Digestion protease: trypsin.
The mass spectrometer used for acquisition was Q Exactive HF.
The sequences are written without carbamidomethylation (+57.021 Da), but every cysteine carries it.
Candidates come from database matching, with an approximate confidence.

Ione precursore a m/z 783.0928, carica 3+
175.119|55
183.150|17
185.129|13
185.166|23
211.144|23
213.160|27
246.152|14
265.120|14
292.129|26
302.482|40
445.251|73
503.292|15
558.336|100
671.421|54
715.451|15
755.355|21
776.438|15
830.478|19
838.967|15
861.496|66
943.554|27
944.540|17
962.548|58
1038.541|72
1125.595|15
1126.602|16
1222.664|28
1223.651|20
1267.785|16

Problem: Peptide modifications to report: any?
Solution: Yes: oxidation to kynurenine on W15.

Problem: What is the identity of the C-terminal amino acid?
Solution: Arginine [R].

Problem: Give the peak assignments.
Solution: 558.34 is y(5); 445.25 is y(4); 1038.54 is b(10); 861.50 is y(7); 962.55 is y(8); 175.12 is y(1); 671.42 is y(6); 1222.66 is b(12); 292.13 is internal-TW(kyn); 944.54 is y(8)-H2O; 1126.60 is y(9) 13C; 1125.60 is y(9); 776.44 is b(8); 265.12 is internal-YT; 246.15 is y(2); 185.13 is internal-IA

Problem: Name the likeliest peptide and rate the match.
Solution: IGIAGHNLFDIAYTW(kyn)LLAQAR
Confidence: 0.90